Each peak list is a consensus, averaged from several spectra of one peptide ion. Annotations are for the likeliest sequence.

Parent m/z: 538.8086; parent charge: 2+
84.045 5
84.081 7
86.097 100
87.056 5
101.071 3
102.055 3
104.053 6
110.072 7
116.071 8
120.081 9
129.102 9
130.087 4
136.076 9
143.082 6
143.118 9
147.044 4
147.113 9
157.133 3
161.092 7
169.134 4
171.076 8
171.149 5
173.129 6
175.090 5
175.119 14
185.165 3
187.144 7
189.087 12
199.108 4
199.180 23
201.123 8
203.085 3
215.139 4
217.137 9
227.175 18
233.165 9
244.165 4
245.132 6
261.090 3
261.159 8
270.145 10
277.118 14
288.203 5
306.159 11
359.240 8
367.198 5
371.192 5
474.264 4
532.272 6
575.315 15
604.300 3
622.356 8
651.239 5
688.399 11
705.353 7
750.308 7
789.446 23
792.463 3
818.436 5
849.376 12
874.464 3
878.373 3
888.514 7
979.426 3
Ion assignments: 147.113 (y1+ +K), 367.198 (y3+ +GY), 622.356 (y6+ +AAI), 792.463 (y8+ +GI), 129.102 (y1-H2O+), 130.087 (y1-NH3+), 143.118 (a2+), 84.081 (K-NH3 immonium), 86.097 (L/I immonium), 87.056 (N immonium), 136.076 (Y immonium)
Best candidate: LGNGIAAIGYK
Est. probability: 0.90
Alternatives: nothing close
Formula: C49H81N13O14 | Theoretical neutral mass: 1075.6026 Da | Explained intensity: 30% | Protein's organism: Escherichia coli | Residues the ladder does not order: L1-N3, G4-I5, A6-I8, G9-Y10

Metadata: Species of origin: Escherichia coli. Fragmentation type: HCD.